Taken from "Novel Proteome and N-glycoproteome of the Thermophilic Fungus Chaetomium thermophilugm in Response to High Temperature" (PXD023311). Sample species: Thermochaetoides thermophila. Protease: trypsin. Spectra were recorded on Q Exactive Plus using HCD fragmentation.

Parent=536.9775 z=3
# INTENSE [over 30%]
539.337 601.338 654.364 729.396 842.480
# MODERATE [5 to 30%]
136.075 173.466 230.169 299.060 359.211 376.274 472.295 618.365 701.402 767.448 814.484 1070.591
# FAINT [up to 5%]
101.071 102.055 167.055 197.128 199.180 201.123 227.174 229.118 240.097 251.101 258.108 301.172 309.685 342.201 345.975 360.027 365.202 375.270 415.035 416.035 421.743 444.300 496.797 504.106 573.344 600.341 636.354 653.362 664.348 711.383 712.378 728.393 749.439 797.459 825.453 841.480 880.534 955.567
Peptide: [TMT6plex]-ELEQLLDYK[TMT6plex]
P(correct): 0.99
Modifications: a TMT 6/10/11-plex tag on the N-terminus and a TMT 6/10/11-plex tag on K9; Formula: C68[13C]8H123N13[15N]2O22; Theoretical neutral mass: 1607.9176 Da; Explained intensity: 88%; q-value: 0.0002; Source protein: Endocytosis protein 3 (CTHT_0038390, G0S8K3); Precursor neutral mass: 1607.911 Da; Order taken from the database: none
Fragment assignments:
mz,ion
101.071,immonium Q
102.055,immonium E
136.075,immonium Y
199.180,int. LL-CO
201.123,int. LD-CO
227.174,int. LL
229.118,int. LD
230.169,cleaved tag
240.097,int. EQ-H2O
258.108,int. EQ
342.201,int. LLD
359.211,b1
376.274,y1
444.300,a2
472.295,b2
539.337,y2
573.344,a3
601.338,b3
636.354,y3-H2O
654.364,y3
701.402,a4
711.383,b4-H2O
729.396,b4
749.439,y4-H2O
767.448,y4
814.484,a5
825.453,b5-NH3
842.480,b5
880.534,y5
955.567,b6
1070.591,b7